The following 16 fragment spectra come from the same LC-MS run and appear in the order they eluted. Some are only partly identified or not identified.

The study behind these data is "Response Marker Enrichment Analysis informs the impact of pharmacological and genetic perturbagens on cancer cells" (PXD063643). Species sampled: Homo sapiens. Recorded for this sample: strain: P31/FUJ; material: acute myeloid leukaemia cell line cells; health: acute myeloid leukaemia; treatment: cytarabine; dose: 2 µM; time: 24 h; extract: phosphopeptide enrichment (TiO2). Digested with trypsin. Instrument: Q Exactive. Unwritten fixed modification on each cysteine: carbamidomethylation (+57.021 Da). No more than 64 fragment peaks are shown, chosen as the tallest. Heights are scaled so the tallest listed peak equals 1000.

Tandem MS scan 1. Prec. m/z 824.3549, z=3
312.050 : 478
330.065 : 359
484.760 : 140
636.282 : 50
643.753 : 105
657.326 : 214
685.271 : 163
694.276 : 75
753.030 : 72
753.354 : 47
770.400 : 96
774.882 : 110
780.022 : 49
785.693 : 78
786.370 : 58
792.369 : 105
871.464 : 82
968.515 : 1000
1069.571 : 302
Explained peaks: 657.33 y6, 770.40 y7, 871.46 y8, 968.52 y9, 484.76 y9 2+, 1069.57 y10
Hits: {"SS(ph)PVNNHHS(ph)PGQTPTLGQPEAR": "35%", "S(ph)SPVNNHHS(ph)PGQTPTLGQPEAR": "15%", "S(ph)S(ph)PVNNHHSPGQTPTLGQPEAR": "10%", "something else": "40%"}

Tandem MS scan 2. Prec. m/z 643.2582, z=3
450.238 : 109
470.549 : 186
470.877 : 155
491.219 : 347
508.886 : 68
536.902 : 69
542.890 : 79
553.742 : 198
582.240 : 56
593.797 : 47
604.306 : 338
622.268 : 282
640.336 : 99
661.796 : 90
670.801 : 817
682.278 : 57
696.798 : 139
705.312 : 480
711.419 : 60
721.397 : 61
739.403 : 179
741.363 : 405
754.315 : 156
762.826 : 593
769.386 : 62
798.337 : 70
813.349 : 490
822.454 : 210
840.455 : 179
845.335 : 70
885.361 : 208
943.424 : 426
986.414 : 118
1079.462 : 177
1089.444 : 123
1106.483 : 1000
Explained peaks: 491.22 y4, 604.31 y5, 741.36 y6, 943.42 y8, 1106.48 y9, 553.74 y9 2+, 622.27 y10 2+, 670.80 y11 2+, 754.32 y12 2+, 661.80 y11-H2O 2+, 705.31 y12-H3PO4 2+, 762.83 y13-H3PO4 2+, 813.35 y14-H3PO4 2+, 1089.44 b10-H3PO4
Hits: {"GFTDS(ph)PHYSDHLNDSR": "99%"}

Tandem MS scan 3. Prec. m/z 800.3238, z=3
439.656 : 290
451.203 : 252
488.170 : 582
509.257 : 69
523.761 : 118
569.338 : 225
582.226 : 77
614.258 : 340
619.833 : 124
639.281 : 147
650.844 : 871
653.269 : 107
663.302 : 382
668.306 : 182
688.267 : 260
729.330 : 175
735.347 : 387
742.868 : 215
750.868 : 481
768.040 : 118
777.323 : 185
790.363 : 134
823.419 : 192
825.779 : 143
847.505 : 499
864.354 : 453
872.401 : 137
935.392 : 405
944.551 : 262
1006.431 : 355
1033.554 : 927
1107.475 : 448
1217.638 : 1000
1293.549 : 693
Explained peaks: 451.20 y4, 614.26 y5, 777.32 y6, 864.35 y7, 935.39 y8, 1006.43 y9, 1107.48 y10, 1293.55 y12, 582.23 b9 2+, 488.17 b7-H2O 2+, 688.27 b11-H2O 2+
Hits: {"RRSS(ph)CVS(ph)LGETAASYYGSCK": "35%", "RRS(ph)SCVS(ph)LGETAASYYGSCK": "35%", "RRS(ph)S(ph)CVSLGETAASYYGSCK": "15%"}

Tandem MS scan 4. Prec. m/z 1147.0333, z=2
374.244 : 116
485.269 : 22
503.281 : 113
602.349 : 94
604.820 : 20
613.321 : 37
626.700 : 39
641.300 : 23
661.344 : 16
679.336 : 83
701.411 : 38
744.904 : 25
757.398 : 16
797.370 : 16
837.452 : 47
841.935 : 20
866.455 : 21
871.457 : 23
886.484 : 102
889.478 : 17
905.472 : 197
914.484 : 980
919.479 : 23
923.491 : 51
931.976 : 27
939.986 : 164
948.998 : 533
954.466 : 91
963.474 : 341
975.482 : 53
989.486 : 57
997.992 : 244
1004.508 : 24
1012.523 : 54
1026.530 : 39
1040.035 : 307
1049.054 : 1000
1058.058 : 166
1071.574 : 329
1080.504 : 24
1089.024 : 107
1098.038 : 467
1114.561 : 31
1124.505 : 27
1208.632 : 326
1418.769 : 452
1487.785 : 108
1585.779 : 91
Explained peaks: 503.28 y4, 602.35 y5, 701.41 y6, 1071.57 y10, 1208.63 y11, 604.82 y11 2+, 1418.77 y13, 1585.78 y14, 963.47 y18 2+, 485.27 y4-H2O, 1487.79 y14-H3PO4, 837.45 y16-H3PO4 2+, 914.48 y18-H3PO4 2+, 954.47 y18-H2O 2+, 997.99 y19-H3PO4 2+, 1124.51 b11-H3PO4, 797.37 b16-H3PO4 2+, 1098.04 p-H3PO4 2+
Hits: {"TVS(ph)PGSVS(ph)PIHGQGQVVENLK": "95%"}

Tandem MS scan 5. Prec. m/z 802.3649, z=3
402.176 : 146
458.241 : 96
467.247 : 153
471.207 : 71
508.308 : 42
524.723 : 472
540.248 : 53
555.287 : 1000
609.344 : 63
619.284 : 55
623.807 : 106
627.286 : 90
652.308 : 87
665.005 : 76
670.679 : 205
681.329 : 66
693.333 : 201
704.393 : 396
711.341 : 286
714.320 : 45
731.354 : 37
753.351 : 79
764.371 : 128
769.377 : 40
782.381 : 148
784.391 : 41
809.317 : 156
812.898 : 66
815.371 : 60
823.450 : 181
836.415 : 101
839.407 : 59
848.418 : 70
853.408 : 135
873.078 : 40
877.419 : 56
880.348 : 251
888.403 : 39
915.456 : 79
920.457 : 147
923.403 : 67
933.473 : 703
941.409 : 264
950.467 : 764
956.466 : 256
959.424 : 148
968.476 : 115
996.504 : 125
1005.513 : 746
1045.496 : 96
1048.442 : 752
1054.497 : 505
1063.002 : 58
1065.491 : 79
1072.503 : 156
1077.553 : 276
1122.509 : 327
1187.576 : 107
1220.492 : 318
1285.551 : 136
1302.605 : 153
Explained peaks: 458.24 y4, 555.29 y5, 809.32 y7, 880.35 y8, 1048.44 y10, 524.72 y10 2+, 1220.49 y12, 402.18 b3, 627.29 b5, 714.32 b6, 815.37 b7, 959.42 b9, 1072.50 b10, 711.34 y7-H3PO4, 782.38 y8-H3PO4, 853.41 y9-H3PO4, 950.47 y10-H3PO4, 1065.49 y11-H3PO4, 1122.51 y12-H3PO4, 941.41 b9-H2O, 1054.50 b10-H2O
Hits: {"LCQPQSTGSLLGDPAASS(ph)PPGER": "85%", "LCQPQSTGSLLGDPAAS(ph)SPPGER": "10%"}

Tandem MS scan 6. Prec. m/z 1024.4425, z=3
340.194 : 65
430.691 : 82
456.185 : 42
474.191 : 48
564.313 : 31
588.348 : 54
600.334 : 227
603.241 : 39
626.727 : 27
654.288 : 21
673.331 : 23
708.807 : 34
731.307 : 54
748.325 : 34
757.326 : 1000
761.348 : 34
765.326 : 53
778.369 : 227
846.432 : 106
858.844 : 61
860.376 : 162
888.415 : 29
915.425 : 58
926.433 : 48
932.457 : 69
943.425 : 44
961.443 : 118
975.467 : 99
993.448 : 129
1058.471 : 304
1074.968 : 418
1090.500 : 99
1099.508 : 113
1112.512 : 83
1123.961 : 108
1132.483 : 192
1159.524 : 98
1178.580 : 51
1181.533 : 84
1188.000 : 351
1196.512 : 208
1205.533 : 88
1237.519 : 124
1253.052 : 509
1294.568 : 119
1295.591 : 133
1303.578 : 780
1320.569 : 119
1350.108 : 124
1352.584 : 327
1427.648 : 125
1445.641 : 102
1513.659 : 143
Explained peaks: 588.35 y5, 846.43 y7, 961.44 y8, 1090.50 y9, 1205.53 y10, 1320.57 y11, 1123.96 y18 2+, 1352.58 y22 2+, 858.84 y15-H3PO4 2+, 993.45 y17-H3PO4 2+, 1074.97 y18-H3PO4 2+, 1132.48 y19-H3PO4 2+, 1196.51 y20-H3PO4 2+, 1253.05 y21-H3PO4 2+, 1303.58 y22-H3PO4 2+, 564.31 b7-H2O
Hits: {"GGGPVTLQDYRLPDS(ph)DDDEDEETAIQR": "99%"}

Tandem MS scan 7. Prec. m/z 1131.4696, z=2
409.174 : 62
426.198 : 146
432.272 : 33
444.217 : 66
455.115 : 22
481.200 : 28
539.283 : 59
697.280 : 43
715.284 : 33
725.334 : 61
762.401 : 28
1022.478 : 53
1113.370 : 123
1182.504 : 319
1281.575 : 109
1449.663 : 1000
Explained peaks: 762.40 y7, 1022.48 y9, 1182.50 y10, 1281.58 y11, 1449.66 y13, 725.33 y13 2+, 715.28 b8-H3PO4
Hits: {"SLDGS(ph)GSEPAVCEMCGIVGTR": "30%", "S(ph)LDGSGSEPAVCEMCGIVGTR": "30%", "SLDGSGS(ph)EPAVCEMCGIVGTR": "25%"}

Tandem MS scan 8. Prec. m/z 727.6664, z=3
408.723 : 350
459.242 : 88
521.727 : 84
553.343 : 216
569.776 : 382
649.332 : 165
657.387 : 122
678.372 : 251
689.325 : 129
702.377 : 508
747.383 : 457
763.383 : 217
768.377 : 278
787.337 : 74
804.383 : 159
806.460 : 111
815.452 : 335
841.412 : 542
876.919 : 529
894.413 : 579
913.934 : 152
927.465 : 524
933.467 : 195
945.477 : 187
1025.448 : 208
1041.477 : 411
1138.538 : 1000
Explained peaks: 649.33 y6, 763.38 y7, 894.41 y8, 1041.48 y9, 1138.54 y10, 569.78 y10 2+, 747.38 b8-H3PO4, 945.48 b10-H3PO4, 1025.45 b10-H2O
Hits: {"LGAHEGLS(ph)PTPFMNSNLMGK": "90%"}

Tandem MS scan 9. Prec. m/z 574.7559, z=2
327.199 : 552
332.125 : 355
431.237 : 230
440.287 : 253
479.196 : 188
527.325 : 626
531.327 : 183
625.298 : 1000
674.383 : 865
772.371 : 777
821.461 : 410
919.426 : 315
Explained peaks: 625.30 y5, 772.37 y6, 919.43 y7, 327.20 y3-H3PO4, 440.29 y4-H3PO4, 527.33 y5-H3PO4, 674.38 y6-H3PO4, 821.46 y7-H3PO4
Hits: {"DNFFSLT(ph)PK": "99%"}

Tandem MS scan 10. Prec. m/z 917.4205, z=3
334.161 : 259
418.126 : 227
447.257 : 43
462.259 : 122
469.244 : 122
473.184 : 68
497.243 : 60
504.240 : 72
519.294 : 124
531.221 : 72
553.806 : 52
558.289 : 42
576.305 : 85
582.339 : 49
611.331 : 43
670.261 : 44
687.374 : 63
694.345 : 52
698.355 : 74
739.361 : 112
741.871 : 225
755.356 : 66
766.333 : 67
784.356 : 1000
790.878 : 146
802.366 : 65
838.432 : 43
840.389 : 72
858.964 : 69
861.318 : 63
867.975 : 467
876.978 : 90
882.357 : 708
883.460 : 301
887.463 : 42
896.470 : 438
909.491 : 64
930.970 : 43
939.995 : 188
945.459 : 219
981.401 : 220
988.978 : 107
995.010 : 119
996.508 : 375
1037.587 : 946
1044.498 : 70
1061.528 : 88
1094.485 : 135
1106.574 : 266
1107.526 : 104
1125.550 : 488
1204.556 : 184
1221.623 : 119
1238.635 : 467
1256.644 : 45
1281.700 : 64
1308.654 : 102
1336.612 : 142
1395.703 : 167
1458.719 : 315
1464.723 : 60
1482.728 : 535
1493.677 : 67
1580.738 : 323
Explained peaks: 687.37 y6, 1037.59 y9, 519.29 y9 2+, 1493.68 y13, 840.39 y15 2+, 945.46 y17 2+, 988.98 y18 2+, 418.13 b3, 861.32 b7, 462.26 y8-NH3 2+, 553.81 y10-H3PO4 2+, 1221.62 y11-H3PO4, 611.33 y11-H3PO4 2+, 1308.65 y12-H3PO4, 1395.70 y13-H3PO4, 698.36 y13-H3PO4 2+, 1482.73 y14-H3PO4, 741.87 y14-H3PO4 2+, 896.47 y17-H3PO4 2+, 940.00 y18-H3PO4 2+, 1044.50 y19-NH3 2+, 1061.53 y20-H3PO4 2+, 473.18 EDLD internal
Hits: {"(ac)-MEDLDQSPLVSSSDS(ph)PPRPQPAFK": "98%"}

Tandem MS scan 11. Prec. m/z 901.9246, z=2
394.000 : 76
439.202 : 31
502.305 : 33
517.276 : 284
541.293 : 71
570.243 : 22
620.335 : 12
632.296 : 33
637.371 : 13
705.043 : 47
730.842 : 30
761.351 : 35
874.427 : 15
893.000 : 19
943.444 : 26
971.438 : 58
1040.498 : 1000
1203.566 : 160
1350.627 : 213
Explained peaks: 517.28 y5, 632.30 y6, 761.35 y7, 874.43 y8, 502.31 b4, 943.44 y9-H3PO4, 1040.50 y10-H3PO4, 1203.57 y11-H3PO4, 1350.63 y12-H3PO4, 439.20 QFY internal
Hits: {"LLQFYPS(ph)LEDPASSR": "99%"}

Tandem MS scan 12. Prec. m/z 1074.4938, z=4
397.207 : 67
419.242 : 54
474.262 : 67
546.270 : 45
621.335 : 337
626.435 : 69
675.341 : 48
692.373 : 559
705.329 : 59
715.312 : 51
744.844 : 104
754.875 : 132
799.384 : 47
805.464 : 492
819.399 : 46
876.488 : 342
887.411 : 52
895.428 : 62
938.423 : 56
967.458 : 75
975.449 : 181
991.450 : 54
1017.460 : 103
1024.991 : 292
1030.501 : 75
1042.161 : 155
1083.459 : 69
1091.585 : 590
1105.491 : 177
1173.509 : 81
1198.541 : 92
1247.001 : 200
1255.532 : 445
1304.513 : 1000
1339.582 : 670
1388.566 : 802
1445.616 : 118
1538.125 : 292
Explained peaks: 474.26 y4, 621.34 y5, 692.37 y6, 805.46 y7, 876.49 y8, 1091.59 y10, 705.33 b12 2+, 754.88 b13 2+, 819.40 b14 2+, 1247.00 b21 2+, 1304.51 b22 2+, 1388.57 b24 2+, 675.34 y6-NH3, 1255.53 b22-H3PO4 2+, 1339.58 b24-H3PO4 2+, 397.21 DPAL internal
Hits: {"KKAPEPEEEIEEVEES(ph)EDEGEDPALDSLSQAIAFQQAK": "90%"}

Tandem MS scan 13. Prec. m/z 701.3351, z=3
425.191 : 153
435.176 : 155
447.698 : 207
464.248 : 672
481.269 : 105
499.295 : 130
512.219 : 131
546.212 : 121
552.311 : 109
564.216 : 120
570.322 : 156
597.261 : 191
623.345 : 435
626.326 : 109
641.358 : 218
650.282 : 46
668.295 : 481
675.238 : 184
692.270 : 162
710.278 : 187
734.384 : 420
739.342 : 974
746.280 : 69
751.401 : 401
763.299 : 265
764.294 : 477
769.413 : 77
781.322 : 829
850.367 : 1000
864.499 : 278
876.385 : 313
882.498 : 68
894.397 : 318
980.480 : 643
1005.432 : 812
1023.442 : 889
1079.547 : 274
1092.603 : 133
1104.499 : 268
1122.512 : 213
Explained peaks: 597.26 y5, 668.30 y6, 739.34 y7, 980.48 y9, 1079.55 y10, 710.28 b6, 781.32 b7, 894.40 b8, 1023.44 b9, 1122.51 b10, 570.32 y6-H3PO4, 650.28 y6-H2O, 641.36 y7-H3PO4, 769.41 y8-H3PO4, 850.37 y8-NH3, 425.19 y8-H2O 2+, 882.50 y9-H3PO4, 564.22 b5-NH3, 692.27 b6-H2O, 763.30 b7-H2O, 764.29 b7-NH3, 876.39 b8-H2O, 1005.43 b9-H2O, 1104.50 b10-H2O
Hits: {"QMGYTEAIEVIQAASS(ph)PVK": "85%", "QMGYTEAIEVIQAAS(ph)SPVK": "10%"}

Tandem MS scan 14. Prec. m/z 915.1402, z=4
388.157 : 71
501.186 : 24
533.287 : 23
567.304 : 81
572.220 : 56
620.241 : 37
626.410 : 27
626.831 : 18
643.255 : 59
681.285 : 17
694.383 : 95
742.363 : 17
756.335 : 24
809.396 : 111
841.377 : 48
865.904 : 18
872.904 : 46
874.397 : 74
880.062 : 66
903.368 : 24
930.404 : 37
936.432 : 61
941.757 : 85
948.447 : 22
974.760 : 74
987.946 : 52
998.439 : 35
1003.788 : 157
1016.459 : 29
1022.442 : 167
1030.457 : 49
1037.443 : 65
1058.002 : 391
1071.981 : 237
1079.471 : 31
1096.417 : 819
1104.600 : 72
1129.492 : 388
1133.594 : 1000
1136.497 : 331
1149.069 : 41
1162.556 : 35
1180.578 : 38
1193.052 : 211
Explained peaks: 694.38 y6, 1133.59 y10, 567.30 y10 2+, 872.90 y15 2+, 987.95 y17 2+, 388.16 b3, 626.83 y11-H2O 2+, 742.36 y13-NH3 2+, 1022.44 y18-H3PO4 2+, 1071.98 y19-H3PO4 2+, 1136.50 y20-H3PO4 2+, 1193.05 y21-H3PO4 2+, 620.24 b5-H2O
Hits: {"(ac)-MVDYSVWDHIEVS(ph)DDEDETHPNIDTASLFR": "85%", "something else": "15%"}

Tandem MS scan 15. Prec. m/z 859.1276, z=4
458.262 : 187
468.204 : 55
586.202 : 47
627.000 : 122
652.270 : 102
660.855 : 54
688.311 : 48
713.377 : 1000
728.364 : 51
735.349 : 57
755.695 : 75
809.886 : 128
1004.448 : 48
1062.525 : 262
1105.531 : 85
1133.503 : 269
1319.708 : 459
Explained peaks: 458.26 y4, 713.38 y7, 1004.45 b9, 1133.50 b10, 728.36 b7-H2O
Hits: {"IGFPETTEEELEEIASENS(ph)DCIFPSAPDVK": "30%", "IGFPETTEEELEEIAS(ph)ENSDCIFPSAPDVK": "25%", "something else": "45%"}

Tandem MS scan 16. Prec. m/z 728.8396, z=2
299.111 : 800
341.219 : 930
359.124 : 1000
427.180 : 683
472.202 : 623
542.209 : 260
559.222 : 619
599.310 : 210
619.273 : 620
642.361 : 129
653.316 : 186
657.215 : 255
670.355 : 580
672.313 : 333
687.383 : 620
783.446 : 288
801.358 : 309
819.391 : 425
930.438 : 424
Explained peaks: 657.22 y5, 341.22 b3, 687.38 b6, 672.31 y6-H3PO4, 819.39 y7-H3PO4, 670.36 b6-NH3, 783.45 b7-NH3, 472.20 LNED internal
Hits: {"LNLAQFLNEDLS(ph)": "90%"}